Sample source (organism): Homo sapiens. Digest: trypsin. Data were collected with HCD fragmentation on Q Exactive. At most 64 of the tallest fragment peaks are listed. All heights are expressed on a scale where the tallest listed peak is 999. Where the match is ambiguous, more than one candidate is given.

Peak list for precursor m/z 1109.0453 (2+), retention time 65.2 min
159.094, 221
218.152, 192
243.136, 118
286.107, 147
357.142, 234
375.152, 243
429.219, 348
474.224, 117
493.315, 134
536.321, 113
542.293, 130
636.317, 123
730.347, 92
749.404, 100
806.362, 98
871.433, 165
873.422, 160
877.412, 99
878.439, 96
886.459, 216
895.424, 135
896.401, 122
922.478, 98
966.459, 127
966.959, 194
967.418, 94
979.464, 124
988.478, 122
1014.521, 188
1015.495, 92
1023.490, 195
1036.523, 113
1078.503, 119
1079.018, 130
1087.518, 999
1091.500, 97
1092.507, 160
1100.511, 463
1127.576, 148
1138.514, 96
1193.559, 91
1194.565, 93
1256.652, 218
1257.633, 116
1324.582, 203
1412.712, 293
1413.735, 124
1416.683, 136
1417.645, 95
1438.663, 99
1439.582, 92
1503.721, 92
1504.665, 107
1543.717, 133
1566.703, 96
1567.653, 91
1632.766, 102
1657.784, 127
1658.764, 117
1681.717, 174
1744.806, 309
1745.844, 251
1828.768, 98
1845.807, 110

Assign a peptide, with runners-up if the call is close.
IEWLESHQDADIEDFK[+43.0058]AK
Certainty: highly likely

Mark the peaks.
* 1100.511 = precursor-NH3²⁺
* 429.219 = b_3
* 159.094 = imm(W)
* 1324.582 = b_11
* 1023.490 = b_8
* 218.152 = y_2
* 1681.717 = b_14
* 895.424 = b_7
* 542.293 = b_4
* 979.464 = y_16-NH3²⁺
* 243.136 = b_2
* 536.321 = y_4
* 877.412 = b_7-H2O
* 1828.768 = b_15
* 1138.514 = b_9
* 1566.703 = b_13
* 1194.565 = y_10
* 730.347 = y_12²⁺

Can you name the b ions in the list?
b2, b3, b4, b7, b8, b9, b11, b13, b14 and b15.